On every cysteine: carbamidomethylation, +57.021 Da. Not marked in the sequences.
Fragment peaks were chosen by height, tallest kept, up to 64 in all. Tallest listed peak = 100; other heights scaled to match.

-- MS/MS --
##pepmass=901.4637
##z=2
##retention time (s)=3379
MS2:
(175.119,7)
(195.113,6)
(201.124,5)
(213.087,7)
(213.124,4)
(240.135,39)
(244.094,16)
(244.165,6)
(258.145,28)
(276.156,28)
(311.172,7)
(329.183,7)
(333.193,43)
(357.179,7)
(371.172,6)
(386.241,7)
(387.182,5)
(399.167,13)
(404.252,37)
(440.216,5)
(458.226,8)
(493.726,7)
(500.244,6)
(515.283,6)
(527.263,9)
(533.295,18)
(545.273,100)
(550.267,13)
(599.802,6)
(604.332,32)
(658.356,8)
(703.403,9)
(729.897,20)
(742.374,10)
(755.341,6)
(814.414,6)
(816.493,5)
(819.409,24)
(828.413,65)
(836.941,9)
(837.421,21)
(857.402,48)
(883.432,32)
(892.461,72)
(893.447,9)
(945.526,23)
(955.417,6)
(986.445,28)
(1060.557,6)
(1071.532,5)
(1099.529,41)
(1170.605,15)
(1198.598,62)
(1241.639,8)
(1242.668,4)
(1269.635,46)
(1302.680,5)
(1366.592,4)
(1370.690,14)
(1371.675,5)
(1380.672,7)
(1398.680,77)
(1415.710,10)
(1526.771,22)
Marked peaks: 201.124 (a2) | 258.145 (y2-H2O) | 276.156 (y2) | 311.172 (int AEK-H2O) | 329.183 (int AEK) | 386.241 (y3-H2O) | 404.252 (y3) | 458.226 (int AEKE) | 493.726 (b8++) | 500.244 (b4) | 515.283 (y4-H2O) | 533.295 (y4) | 550.267 (b9++) | 599.802 (b10++) | 604.332 (y5) | 703.403 (y6) | 729.897 (y12++) | 742.374 (b6) | 819.409 (b14-H2O++) | 828.413 (b14++) | 836.941 (y14++) | 857.402 (b7) | 892.461 (precursor-H2O++) | 945.526 (y8) | 986.445 (b8) | 1060.557 (y9) | 1071.532 (a9) | 1099.529 (b9) | 1170.605 (a10) | 1198.598 (b10) | 1241.639 (a11) | 1269.635 (b11) | 1302.680 (y11) | 1370.690 (a12) | 1380.672 (b12-H2O) | 1398.680 (b12) | 1526.771 (b13)
Peptide candidates:
1. EVDRLEDELVAEKEK: confident, 99%
PTMs: none
Formula: C76H128N20O30
Error: +1.3 ppm
Intensity explained: 68%
Precursor neutral mass: 1800.913 Da
Residues the ladder does not order: V2-D3, L5-E6

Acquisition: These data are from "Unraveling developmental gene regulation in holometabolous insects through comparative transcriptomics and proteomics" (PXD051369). organism=Bombyx mori. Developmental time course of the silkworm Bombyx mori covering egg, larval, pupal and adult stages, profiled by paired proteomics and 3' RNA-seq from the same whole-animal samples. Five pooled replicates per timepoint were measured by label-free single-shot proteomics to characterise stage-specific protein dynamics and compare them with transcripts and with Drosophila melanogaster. Proteins were cut into peptides with trypsin. The mass spectrometer used was Orbitrap Exploris 480, with HCD as the fragmentation method.